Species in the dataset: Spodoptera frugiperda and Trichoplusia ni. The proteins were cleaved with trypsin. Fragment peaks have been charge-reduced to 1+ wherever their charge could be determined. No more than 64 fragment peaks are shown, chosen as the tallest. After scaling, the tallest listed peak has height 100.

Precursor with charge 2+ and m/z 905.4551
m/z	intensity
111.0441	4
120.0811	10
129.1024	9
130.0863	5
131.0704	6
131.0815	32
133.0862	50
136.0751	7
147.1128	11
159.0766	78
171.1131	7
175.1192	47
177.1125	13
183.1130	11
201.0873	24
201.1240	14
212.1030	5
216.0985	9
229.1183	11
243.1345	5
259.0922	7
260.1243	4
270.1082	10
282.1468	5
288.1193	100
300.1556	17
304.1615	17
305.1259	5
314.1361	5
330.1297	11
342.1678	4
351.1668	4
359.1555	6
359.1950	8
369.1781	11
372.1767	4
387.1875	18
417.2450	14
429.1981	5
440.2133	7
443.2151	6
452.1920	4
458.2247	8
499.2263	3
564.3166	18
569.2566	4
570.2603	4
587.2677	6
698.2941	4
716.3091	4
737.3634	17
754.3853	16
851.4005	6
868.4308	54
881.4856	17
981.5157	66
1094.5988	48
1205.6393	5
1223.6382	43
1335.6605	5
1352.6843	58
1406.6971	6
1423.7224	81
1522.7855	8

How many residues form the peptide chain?
15 residues in total.

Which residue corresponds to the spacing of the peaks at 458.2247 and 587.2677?
Spacing 129.0430 -> glutamate (E), residue mass 129.0426.

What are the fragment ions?
y1 +R	175.1192
y2 +E	304.1615
y3 +L	417.2450
y4 +F	564.3166
y5 +W[+3.9949]	754.3853
y6 +N	868.4308
y7 +L	981.5157
y8 +L	1094.5988
y9 +E	1223.6382
y10 +E	1352.6843
y11 +A	1423.7224
y12 +V	1522.7855
b2 +SA	159.0766
b3 +E	288.1193
b4 +V	387.1875
b5 +A	458.2247
b6 +E	587.2677
b7 +E	716.3091
y5-NH3	737.3634
y6-NH3	851.4005
y9-H2O	1205.6393
y10-NH3	1335.6605
y11-NH3	1406.6971
b3-H2O	270.1082
b4-H2O	369.1781
b5-H2O	440.2133
b6-H2O	569.2566
b7-H2O	698.2941
a2	131.0815
a3	260.1243
a4	359.1950
internal VA	171.1131
internal AE	201.0873
internal EV-CO	201.1240
internal EV	229.1183
internal EL	243.1345
internal EE	259.0922
internal AEV-H2O	282.1468
internal AEV	300.1556
internal NW[+3.9949]	305.1259
internal AEE	330.1297
internal EEL	372.1767
internal EVAE	429.1981
internal AEEL	443.2151
internal NW[+3.9949]F	452.1920
imm. F	120.0811

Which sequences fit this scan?
1) SAEVAEELLNW[+3.9949]FLER (confidence 90%)

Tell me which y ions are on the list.
y1, y2, y3, y4, y5, y6, y7, y8, y9, y10, y11 and y12.

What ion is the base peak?
That's b3 at m/z 288.1193, in other words the first 3 residues (SAE), charge 1+.

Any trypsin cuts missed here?
No.

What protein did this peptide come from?
Clathrin heavy chain (LOC118274453, A0A9R0EXF0, Spodoptera frugiperda), residues 1553 to 1567 (other genes whose proteins hold it: 1).